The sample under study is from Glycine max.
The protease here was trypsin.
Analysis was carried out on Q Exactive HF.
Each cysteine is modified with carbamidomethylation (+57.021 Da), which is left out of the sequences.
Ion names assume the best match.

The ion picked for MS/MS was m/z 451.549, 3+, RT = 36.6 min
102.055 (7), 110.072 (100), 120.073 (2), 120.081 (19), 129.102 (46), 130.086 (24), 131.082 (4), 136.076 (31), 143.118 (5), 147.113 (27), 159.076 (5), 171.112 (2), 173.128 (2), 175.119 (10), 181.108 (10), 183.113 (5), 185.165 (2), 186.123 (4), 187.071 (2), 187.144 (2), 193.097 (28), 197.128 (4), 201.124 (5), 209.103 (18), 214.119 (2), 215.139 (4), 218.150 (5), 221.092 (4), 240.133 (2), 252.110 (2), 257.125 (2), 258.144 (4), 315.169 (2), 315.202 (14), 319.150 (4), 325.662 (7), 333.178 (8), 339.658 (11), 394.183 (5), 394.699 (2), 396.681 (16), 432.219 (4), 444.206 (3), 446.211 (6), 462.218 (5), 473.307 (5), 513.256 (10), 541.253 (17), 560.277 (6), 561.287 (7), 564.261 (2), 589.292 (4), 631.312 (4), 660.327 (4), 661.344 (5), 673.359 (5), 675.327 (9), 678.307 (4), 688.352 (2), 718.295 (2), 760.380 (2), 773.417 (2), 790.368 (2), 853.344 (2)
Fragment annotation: 147.11 = y1 +K | 333.18 = y3 +GE | 462.22 = y4 +E | 561.29 = y5 +V | 675.33 = y6 +N | 209.10 = b2 +HA | 394.18 = b4 +QG | 541.25 = b5 +F | 678.31 = b6 +H | 339.66 = b6++ | 396.68 = b7++ +N | 446.21 = b8++ +V | 129.10 = y1-H2O | 130.09 = y1-NH3 | 258.14 = y2-H2O | 315.17 = y3-H2O | 444.21 = y4-H2O | 564.26 = y10-NH3++ | 319.15 = b3-H2O | 181.11 = a2 | 513.26 = a5 | 159.08 = internal EG-CO | 186.12 = internal NV-CO | 187.07 = internal EG | 214.12 = internal NV | 252.11 = internal HN | 257.13 = internal AQG | 102.06 = immonium E | 110.07 = immonium H | 120.08 = immonium F
Possible sequences:
- HAQGFHNVEGEK: very strong, 99%
Chemical formula: C58H85N19O19 | Explained intensity: 67% | Cleavages seen: 8 of 11 | Observed mass: 1351.625 Da | Stretches of unproven order: H1-A2, Q3-G4, G10-E11